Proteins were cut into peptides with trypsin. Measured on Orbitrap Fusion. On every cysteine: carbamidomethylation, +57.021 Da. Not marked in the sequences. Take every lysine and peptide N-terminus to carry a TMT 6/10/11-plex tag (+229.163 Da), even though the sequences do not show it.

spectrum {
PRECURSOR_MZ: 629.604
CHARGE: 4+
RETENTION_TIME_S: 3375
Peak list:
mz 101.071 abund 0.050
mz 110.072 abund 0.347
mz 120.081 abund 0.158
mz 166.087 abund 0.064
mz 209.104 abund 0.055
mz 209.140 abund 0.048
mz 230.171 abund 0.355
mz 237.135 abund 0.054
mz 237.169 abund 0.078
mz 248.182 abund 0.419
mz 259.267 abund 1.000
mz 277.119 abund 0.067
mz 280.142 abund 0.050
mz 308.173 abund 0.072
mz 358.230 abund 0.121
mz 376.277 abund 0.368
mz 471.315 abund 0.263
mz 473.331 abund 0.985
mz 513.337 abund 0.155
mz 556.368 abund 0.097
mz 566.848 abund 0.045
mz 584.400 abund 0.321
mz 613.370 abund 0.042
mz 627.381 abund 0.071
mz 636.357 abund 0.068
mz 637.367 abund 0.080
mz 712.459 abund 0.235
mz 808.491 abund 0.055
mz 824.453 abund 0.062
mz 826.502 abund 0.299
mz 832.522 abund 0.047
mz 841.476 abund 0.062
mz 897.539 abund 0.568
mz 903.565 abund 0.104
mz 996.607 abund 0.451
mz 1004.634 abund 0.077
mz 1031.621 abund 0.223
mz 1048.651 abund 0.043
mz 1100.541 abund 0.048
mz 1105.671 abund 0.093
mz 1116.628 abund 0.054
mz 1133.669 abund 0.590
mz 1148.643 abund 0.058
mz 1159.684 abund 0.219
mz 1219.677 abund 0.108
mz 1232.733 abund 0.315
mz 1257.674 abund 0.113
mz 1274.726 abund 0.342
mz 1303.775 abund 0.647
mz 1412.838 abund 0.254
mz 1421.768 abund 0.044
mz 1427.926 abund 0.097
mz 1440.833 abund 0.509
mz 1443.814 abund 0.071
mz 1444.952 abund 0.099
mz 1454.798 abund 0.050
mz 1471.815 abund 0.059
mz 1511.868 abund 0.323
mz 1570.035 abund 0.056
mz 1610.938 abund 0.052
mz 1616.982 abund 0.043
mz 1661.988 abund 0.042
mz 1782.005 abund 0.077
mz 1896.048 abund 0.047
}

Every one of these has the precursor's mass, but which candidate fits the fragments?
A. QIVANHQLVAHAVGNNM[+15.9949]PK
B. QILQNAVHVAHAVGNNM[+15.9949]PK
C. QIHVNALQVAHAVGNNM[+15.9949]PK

QILQNAVHVAHAVGNNM[+15.9949]PK, choice B.

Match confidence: very high, 99%
Ions assigned: Imm-Q at 101.07 | Imm-H at 110.07 | internal AH at 209.10 | internal VH-CO at 209.14 | intact tag at 230.17 | internal VH at 237.14 | y2²⁺ at 237.17 | internal AHA at 280.14 | internal AVH at 308.17 | b1 at 358.23 | y1 at 376.28 | b2 at 471.32 | y2 at 473.33 | y3-CH4SO at 556.37 | b3 at 584.40 | b4 at 712.46 | b5-H2O at 808.49 | b5 at 826.50 | y6-CH4SO at 841.48 | b6 at 897.54 | b7 at 996.61 | a8 at 1105.67 | b8 at 1133.67 | y9-CH4SO at 1148.64 | y10-CH4SO at 1219.68 | b9 at 1232.73 | b10 at 1303.78 | a11 at 1412.84 | b11 at 1440.83 | b12 at 1511.87 | b13 at 1610.94 | b15 at 1782.01 | b16 at 1896.05